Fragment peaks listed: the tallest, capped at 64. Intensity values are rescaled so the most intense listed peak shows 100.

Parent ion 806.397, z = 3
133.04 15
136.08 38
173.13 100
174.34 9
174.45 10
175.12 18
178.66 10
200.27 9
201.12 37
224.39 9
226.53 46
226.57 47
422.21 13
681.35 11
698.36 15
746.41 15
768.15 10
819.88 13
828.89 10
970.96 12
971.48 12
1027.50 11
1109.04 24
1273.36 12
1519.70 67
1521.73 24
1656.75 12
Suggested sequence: TVYLGNIHPETTTEDLC[+57.0215]NAIR
Conf.: 90%
Modifications: carbamidomethylation on C17; Theoretical neutral mass: 2416.1693 Da; From protein: RRM domain-containing protein (FOMPIDRAFT_1049739, S8E6Y3); Protein positions: 434-454
Fragment annotation:
133.04 15 immonium C(cam)
136.08 38 immonium Y
173.13 100 a2
174.34 9 ?
174.45 10 ?
175.12 18 y1
178.66 10 ?
200.27 9 ?
201.12 37 b2
224.39 9 ?
226.53 46 ?
226.57 47 ?
422.21 13 y7-H2O++
681.35 11 ?
698.36 15 ?
746.41 15 ?
768.15 10 ?
819.88 13 y14-H2O++
828.89 10 y14++
970.96 12 y17++
971.48 12 ?
1027.50 11 y18++
1109.04 24 y19++
1273.36 12 ?
1519.70 67 y13
1521.73 24 ?
1656.75 12 y14

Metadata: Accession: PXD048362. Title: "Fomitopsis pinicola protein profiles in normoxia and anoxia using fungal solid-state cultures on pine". The sample material stems from Fomitopsis pinicola. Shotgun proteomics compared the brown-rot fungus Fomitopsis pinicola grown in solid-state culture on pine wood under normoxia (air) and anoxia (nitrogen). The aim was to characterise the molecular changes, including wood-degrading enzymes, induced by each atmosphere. Digestion: trypsin. Acquired on Orbitrap Exploris 480.